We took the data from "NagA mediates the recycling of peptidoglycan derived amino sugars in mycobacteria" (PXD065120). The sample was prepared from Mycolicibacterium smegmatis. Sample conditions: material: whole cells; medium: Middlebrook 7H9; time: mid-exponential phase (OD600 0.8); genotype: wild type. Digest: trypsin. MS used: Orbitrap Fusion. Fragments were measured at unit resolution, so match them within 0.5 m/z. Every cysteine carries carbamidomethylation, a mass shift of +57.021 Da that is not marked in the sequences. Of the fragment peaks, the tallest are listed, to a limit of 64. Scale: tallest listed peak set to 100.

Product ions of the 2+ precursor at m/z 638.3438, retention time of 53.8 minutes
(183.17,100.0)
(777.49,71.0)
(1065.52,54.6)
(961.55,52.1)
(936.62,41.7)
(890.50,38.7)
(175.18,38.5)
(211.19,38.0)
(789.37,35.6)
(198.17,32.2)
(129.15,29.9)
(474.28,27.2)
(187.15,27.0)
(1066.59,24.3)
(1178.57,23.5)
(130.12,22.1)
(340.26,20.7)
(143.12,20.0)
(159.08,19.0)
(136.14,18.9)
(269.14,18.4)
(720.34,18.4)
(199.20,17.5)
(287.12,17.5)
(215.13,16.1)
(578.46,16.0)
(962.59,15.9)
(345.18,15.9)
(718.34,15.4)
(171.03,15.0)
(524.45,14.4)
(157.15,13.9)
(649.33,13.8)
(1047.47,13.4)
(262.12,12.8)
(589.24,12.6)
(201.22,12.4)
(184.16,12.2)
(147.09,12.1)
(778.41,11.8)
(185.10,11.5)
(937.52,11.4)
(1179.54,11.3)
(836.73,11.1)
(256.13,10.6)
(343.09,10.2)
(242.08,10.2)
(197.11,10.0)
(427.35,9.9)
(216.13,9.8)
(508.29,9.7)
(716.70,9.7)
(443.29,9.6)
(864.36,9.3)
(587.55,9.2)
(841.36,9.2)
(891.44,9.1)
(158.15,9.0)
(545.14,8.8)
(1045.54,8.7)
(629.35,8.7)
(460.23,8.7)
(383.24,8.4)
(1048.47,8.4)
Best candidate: GSAVALGAAAFNAR
Posterior probability: 0.99
Modifications: none
Molecular formula: C55H90N18O17
Calculated monoisotopic mass: 1274.6731 Da
Error: -0.1 ppm
Backbone bonds with an ion: 8 of 13
Source protein: ThiF family protein (MSMEG_2198, A0QUG4)
Protein positions: 426-439
Organism: Mycolicibacterium smegmatis
Observed mass: 1274.673 Da
What each peak is:
| m/z | ion |
|---|---|
| 777.49 | y8 |
| 961.55 | y10 |
| 890.50 | y9 |
| 175.18 | y1 |
| 198.17 | b3-18 |
| 720.34 | y7 |
| 287.12 | a4 |
| 578.46 | y5 |
| 962.59 | y10 M+1 |
| 157.15 | y1-18 |
| 649.33 | y6 |
| 778.41 | y8 M+1 |
| 216.13 | b3 |
| 891.44 | y9 M+1 |
| 629.35 | prec-18^2+ |